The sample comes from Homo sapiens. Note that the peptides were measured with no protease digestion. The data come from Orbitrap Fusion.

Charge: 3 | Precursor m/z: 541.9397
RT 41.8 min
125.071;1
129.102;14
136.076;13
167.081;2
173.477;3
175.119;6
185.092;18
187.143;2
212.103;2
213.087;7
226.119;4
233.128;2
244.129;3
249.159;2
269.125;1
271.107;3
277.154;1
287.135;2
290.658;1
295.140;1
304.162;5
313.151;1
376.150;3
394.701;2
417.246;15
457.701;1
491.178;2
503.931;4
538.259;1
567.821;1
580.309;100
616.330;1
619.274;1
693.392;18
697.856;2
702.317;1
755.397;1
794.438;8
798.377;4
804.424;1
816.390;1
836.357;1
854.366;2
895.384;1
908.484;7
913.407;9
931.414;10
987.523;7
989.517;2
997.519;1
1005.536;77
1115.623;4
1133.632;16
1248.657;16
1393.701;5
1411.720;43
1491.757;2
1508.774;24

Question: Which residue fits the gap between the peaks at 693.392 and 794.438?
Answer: Observed difference: 101.046. Matching residue: threonine (T). Residue mass: 101.048.

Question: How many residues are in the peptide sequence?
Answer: Peptide length = 13 residues.

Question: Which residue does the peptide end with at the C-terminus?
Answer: It is arginine (R).

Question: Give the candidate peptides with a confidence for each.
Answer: DPYDKPNTIYIER
Estimated confidence: very high, 99%
Also possible: none close

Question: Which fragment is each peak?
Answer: 136.076 [imm. Y]; 175.119 [y1]; 185.092 [a2]; 212.103 [PN internal]; 213.087 [b2]; 244.129 [DK internal]; 249.159 [IY-CO internal]; 277.154 [IY internal]; 287.135 [y2-NH3]; 290.658 [y4++]; 295.140 [PNT-H2O internal]; 304.162 [y2]; 313.151 [PNT internal]; 376.150 [b3]; 417.246 [y3]; 457.701 [b8-NH3++]; 491.178 [b4]; 580.309 [y4]; 619.274 [b5]; 693.392 [y5]; 697.856 [y11-NH3++]; 794.438 [y6]; 908.484 [y7]; 913.407 [b8-H2O]; 931.414 [b8]; 987.523 [y8-H2O]; 1005.536 [y8]; 1115.623 [y9-H2O]; 1133.632 [y9]; 1248.657 [y10]; 1393.701 [y11-H2O]; 1411.720 [y11]; 1491.757 [y12-NH3]; 1508.774 [y12]

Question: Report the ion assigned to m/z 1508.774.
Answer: The m/z 1508.774 peak is y12, meaning the last 12 residues (PYDKPNTIYIER), charge 1+.

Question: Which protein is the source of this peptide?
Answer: Sortilin-related receptor (SORL1, Q92673), residues 256 to 268.

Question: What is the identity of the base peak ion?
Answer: Ion y4 is the peak at m/z 580.309: the last 4 residues (YIER), charge 1+.